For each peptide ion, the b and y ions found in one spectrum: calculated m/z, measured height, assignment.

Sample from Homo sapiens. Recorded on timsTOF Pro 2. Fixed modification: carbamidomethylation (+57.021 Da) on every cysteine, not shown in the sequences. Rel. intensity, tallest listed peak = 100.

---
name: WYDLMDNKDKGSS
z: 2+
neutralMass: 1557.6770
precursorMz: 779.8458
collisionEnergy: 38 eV
mz: [350.150, 378.198, 465.177, 493.225, 621.320, 735.363, 824.328, 850.390, 981.431, 1094.515, 1209.542, 1309.588, 1372.605]
intensity: [76, 15, 94, 100, 34, 45, 55, 52, 15, 79, 37, 15, 55]
ion: ["b2", "y4", "b3", "y5", "y6", "y7", "b6", "y8", "y9", "y10", "y11", "b10", "y12"]

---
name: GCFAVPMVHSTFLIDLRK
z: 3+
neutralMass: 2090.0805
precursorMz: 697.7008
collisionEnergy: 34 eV
mz: [218.059, 303.214, 365.128, 379.250, 416.298, 436.165, 452.784, 531.325, 615.354, 664.888, 757.493, 763.327, 778.935, 828.469, 863.987, 904.561, 937.521, 1005.609, 1092.641, 1229.700]
intensity: [17, 44, 17, 100, 62, 47, 35, 34, 18, 56, 17, 21, 91, 50, 17, 8, 19, 15, 16, 51]
ion: ["b2", "y2", "b3", "y6++", "y3", "b4", "y7++", "y4", "y10++", "y11++", "y6", "b7", "y13++", "y14++", "y15++", "y7", "y16++", "y8", "y9", "y10"]

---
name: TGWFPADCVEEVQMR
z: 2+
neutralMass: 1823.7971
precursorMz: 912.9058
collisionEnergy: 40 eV
mz: [345.156, 434.218, 492.224, 533.286, 662.329, 791.372, 935.372, 1165.498, 1236.535, 1333.588, 1480.656]
intensity: [100, 32, 55, 90, 52, 16, 60, 68, 19, 18, 19]
ion: ["b3", "y3", "b4", "y4", "y5", "y6", "b8", "y9", "y10", "y11", "y12"]

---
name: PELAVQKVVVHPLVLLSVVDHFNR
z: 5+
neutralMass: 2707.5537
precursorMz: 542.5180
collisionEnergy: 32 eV
mz: [227.103, 340.187, 411.224, 433.261, 443.730, 487.246, 573.289, 600.859, 688.316, 755.461, 787.385, 1199.653]
intensity: [77, 39, 16, 36, 41, 100, 91, 74, 16, 71, 49, 40]
ion: ["b2", "b3", "b4", "b8++", "y7++", "y8++", "y4", "b11++", "y5", "b14++", "y6", "y10"]